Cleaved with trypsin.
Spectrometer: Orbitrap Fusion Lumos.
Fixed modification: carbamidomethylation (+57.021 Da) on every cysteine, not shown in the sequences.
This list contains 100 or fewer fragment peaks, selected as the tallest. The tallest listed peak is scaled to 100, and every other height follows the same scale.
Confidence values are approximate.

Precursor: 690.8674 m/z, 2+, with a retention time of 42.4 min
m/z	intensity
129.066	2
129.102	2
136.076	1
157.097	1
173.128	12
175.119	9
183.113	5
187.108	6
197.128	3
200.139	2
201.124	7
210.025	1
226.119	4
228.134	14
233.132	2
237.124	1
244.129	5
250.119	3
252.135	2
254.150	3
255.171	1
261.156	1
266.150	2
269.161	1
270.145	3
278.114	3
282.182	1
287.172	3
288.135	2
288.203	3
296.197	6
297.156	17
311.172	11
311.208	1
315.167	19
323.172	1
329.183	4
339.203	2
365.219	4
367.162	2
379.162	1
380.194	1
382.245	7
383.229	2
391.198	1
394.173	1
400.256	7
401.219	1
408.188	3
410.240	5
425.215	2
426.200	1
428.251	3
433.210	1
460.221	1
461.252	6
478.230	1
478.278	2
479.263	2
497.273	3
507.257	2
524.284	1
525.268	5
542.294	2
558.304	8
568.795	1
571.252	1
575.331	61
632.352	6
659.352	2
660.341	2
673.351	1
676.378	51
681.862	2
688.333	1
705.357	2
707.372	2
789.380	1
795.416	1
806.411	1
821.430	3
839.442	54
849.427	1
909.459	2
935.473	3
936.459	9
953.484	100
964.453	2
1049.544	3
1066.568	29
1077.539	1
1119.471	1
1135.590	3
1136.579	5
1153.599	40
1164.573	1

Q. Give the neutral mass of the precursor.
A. Multiplying (m/z − 1.00728) by 2 gives a neutral mass of 1379.720 Da.

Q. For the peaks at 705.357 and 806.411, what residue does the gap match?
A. The difference is 101.054, which corresponds to threonine (T), residue mass 101.048.

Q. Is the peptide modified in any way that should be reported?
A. Yes, it carries oxidation to kynurenine on W10.

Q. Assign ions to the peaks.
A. 129.066 = b2, 129.102 = int GV-CO, 136.076 = imm. Y, 157.097 = int GV, 173.128 = int SL-CO, 175.119 = y1, 183.113 = int SL-H2O, 187.108 = int VS, 200.139 = a3, 201.124 = int SL, 226.119 = int GVS-H2O, 228.134 = b3, 244.129 = int GVS, 250.119 = int NY-CO, 278.114 = int NY, 287.172 = a4, 288.135 = int PW[Trp->Kynurenin], 288.203 = y2, 297.156 = b4-H2O, 315.167 = b4, 379.162 = int NYT, 391.198 = int LNY, 400.256 = a5, 401.219 = int PW[Trp->Kynurenin]L, 410.240 = b5-H2O, 428.251 = b5, 461.252 = y3-NH3, 478.230 = int SLNY, 478.278 = y3, 524.284 = b6-H2O, 525.268 = b6-NH3, 542.294 = b6, 558.304 = y4-NH3, 568.795 = y9-NH3(2+), 575.331 = y4, 659.352 = y5-NH3, 676.378 = y5, 681.862 = p-H2O(2+), 688.333 = b7-NH3, 705.357 = b7, 789.380 = b8-NH3, 806.411 = b8, 821.430 = y6-H2O, 839.442 = y6, 935.473 = y7-H2O, 936.459 = y7-NH3, 953.484 = y7, 1049.544 = y8-NH3, 1066.568 = y8, 1135.590 = y9-H2O, 1136.579 = y9-NH3, 1153.599 = y9

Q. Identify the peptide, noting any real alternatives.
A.
1) AGVSLNYTPW[Trp->Kynurenin]LR | 0.90

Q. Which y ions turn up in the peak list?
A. y1, y2, y3, y4, y5, y6, y7, y8 and y9.

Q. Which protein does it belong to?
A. Type IX secretion system protein PorV domain-containing protein (CTM53_03935, A0A2G9IGI5), residues 78 to 89 (shared; other genes: 9).